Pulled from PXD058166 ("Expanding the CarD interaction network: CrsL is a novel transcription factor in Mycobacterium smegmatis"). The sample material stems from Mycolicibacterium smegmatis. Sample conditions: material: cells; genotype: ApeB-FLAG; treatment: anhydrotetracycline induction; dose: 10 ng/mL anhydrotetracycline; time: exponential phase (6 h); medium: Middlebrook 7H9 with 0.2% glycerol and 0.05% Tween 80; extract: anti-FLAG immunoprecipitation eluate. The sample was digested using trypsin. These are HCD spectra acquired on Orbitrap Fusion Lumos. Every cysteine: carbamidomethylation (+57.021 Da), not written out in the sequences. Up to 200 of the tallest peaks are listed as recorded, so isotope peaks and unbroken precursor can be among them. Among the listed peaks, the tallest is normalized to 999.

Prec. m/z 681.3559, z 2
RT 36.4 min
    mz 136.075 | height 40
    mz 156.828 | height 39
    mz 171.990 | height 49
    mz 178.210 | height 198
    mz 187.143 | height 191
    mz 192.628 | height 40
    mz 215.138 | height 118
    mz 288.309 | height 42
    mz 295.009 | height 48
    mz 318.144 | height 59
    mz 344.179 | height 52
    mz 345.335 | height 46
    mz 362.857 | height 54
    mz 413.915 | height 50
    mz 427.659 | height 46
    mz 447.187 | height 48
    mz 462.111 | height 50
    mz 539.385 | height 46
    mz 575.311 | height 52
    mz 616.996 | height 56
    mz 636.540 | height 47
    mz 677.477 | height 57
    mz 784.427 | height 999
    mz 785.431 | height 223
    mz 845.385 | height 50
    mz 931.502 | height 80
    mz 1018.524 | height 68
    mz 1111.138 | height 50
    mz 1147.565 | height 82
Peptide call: TLESFPSGSPAIR
Confidence: probable, 90%
Precursor mass error: -1.1 ppm
Assignments: 784.427 y8+, 931.502 y9+, 1018.524 y10+, 1147.565 y11+, 215.138 b2+, 344.179 b3+, 187.143 a2+, 785.431 y8+ M+1